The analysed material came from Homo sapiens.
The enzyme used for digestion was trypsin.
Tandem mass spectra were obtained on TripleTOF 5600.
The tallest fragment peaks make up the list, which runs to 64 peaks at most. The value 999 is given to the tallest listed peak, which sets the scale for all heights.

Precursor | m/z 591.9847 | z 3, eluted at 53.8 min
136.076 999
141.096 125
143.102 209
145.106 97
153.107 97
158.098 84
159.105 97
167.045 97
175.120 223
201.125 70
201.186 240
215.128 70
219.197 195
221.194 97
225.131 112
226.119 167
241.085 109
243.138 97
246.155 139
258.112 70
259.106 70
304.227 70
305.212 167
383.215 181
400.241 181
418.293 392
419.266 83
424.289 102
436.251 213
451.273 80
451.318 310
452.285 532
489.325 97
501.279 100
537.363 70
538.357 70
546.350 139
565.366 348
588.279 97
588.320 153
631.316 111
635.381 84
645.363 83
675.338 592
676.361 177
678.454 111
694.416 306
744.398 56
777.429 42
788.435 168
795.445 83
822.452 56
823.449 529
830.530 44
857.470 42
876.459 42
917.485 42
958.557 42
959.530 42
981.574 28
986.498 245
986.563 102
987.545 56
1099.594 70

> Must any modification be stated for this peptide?
Yes, the peptide has an iTRAQ 8-plex tag on the N-terminus.

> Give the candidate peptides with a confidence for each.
{"(itraq8)-FLEEYLSSTPQR": "confident"}

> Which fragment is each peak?
136.076 is imm Y | 675.338 is y6 | 452.285 is b1 | 823.449 is b4 | 565.366 is b2 | 694.416 is b3 | 986.498 is b5 | 175.120 is y1 | 788.435 is y7 | 305.212 is whole tag | 226.119 is int PQ | 588.320 is y5 | 424.289 is a1 | 501.279 is y4 | 537.363 is a2 | 201.125 is int LS | 1099.594 is b6

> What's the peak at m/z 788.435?
m/z 788.435 = y7; the last 7 residues (LSSTPQR), charge 1+.

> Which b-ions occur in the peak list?
b1, b2, b3, b4, b5 and b6.

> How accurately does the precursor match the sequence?
Error in ppm: +4.0 (calculated m/z 591.9823).